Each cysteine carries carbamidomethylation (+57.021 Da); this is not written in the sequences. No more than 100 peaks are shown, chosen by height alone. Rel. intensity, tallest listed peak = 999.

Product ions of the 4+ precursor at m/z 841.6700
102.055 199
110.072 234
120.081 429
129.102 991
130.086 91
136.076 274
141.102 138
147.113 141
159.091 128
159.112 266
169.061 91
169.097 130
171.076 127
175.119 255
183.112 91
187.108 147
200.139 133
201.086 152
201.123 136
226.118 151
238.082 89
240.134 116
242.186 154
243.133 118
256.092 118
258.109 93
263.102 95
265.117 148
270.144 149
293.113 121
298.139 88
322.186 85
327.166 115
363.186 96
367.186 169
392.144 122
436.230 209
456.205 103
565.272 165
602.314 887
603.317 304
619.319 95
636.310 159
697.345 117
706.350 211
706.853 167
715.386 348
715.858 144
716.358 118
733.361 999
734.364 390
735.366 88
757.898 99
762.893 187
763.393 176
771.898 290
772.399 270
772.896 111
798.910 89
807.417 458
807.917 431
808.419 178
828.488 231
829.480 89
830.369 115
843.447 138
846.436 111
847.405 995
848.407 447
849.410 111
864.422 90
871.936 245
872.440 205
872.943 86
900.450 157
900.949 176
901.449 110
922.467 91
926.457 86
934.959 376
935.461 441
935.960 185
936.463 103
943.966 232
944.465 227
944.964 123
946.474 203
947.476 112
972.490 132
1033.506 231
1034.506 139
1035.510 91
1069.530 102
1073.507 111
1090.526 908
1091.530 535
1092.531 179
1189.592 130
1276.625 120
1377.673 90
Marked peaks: 175.119 [y1+ +R], 322.186 [y2+ +F], 436.230 [y3+ +N], 565.272 [y4+ +E], 636.310 [y5+ +A], 733.361 [y6+ +P], 367.186 [y6++], 847.405 [y7+ +N], 946.474 [y8+ +V], 1033.506 [y9+ +S], 1090.526 [y10+ +G], 1189.592 [y11+ +V], 1276.625 [y12+ +S], 1377.673 [y13+ +T], 242.186 [b2+ +LK], 922.467 [b9+], 771.898 [b15++], 807.417 [b16++ +A], 871.936 [b17++ +E], 900.450 [b18++ +G], 943.966 [b19++ +S], 1073.507 [y10-NH3+], 697.345 [b7-NH3+], 619.319 [b12-H2O++], 706.350 [b14-H2O++], 762.893 [b15-H2O++], 798.910 [b16-NH3++], 934.959 [b19-H2O++], 141.102 [internal PA-CO], 159.112 [internal SV-CO], 169.097 [internal PA], 183.112 [internal SL-H2O], 187.108 [internal SV], 201.086 [internal AE], 201.123 [internal SL], 258.109 [internal EQ], 298.139 [internal PAE], 102.055 [imm. E], 110.072 [imm. H], 120.081 [imm. F], 706.853 [b14-H2O++ isotope], 734.364 [y6+ isotope], 735.366 [y6+ 2nd isotope], 763.393 [b15-H2O++ isotope], 772.399 [b15++ isotope], 772.896 [b15++ 2nd isotope], 807.917 [b16++ isotope], 808.419 [b16++ 2nd isotope], 848.407 [y7+ isotope], 849.410 [y7+ 2nd isotope], 872.440 [b17++ isotope], 872.943 [b17++ 2nd isotope], 900.949 [b18++ isotope], 901.449 [b18++ 2nd isotope], 935.461 [b19-H2O++ isotope], 935.960 [b19-H2O++ 2nd isotope], 936.463 [b19-H2O++ 3rd isotope], 944.465 [b19++ isotope], 944.964 [b19++ 2nd isotope], 947.476 [y8+ isotope], 1034.506 [y9+ isotope], 1035.510 [y9+ 2nd isotope], 1091.530 [y10+ isotope], 1092.531 [y10+ 2nd isotope]
Proposed peptides:
- LKTEQGGAHFSVSSLAEGSVTSVGSVNPAENFR as its M+1 isotope	90%
Mods: none; Molecular formula: C144H228N42O51; Explained intensity: 69%; Bonds covered: 20 of 32; Source protein: X-ray repair cross-complementing protein 5 (XRCC5, P13010); Residues: 567-599; Protein's organism: Homo sapiens; Order not shown by the fragments: L1-K2, T3-H9, F10-L15

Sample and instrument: Taxon: Homo sapiens. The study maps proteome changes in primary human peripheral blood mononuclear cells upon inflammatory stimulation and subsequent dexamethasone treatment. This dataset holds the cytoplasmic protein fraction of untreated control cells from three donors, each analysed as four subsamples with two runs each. Experimental condition: material: peripheral blood mononuclear cells; treatment: untreated control; extract: cytoplasmic proteins; method: LC-MS/MS, Q Exactive. Enzyme: trypsin. Peptides were fragmented with HCD.